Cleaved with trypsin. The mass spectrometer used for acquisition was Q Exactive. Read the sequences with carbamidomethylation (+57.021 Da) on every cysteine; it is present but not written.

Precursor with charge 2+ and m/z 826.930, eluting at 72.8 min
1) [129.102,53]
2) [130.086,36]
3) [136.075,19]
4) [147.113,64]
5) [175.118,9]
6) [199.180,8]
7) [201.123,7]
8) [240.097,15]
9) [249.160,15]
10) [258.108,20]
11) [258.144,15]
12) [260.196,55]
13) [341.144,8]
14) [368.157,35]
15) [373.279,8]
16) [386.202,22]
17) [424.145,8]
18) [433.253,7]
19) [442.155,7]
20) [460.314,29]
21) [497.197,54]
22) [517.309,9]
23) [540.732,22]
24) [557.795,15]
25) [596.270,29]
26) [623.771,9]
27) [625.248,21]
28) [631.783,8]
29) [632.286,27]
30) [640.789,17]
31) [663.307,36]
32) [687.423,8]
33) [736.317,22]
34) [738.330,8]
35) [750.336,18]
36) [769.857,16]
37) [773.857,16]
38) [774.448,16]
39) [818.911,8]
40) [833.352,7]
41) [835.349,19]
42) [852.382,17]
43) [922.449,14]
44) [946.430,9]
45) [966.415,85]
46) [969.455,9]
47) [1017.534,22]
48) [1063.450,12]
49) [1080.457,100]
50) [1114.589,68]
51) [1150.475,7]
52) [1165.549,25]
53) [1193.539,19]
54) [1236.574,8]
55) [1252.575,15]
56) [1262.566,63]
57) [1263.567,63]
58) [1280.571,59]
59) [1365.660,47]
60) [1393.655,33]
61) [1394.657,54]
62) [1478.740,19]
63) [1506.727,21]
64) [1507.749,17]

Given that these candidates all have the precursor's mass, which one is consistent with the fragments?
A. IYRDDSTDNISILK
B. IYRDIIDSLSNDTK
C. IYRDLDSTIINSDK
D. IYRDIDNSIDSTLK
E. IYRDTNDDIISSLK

Option: A; peptide: IYRDDSTDNISILK.

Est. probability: 0.99
Ion assignments:
129.102 → y1-18
130.086 → y1-17
136.075 → immonium Y
147.113 → y1
201.123 → internal-IS
249.160 → a2
260.196 → y2
373.279 → y3
433.253 → b3
460.314 → y4
540.732 → b9^2
631.783 → b11-18^2
640.789 → b11^2
663.307 → b5
750.336 → b6
966.415 → b8
1080.457 → b9
1165.549 → a10
1193.539 → b10
1252.575 → a11
1262.566 → b11-18
1263.567 → b11-18 M+1
1280.571 → b11
1365.660 → a12
1393.655 → b12
1394.657 → b12 M+1
1478.740 → a13
1506.727 → b13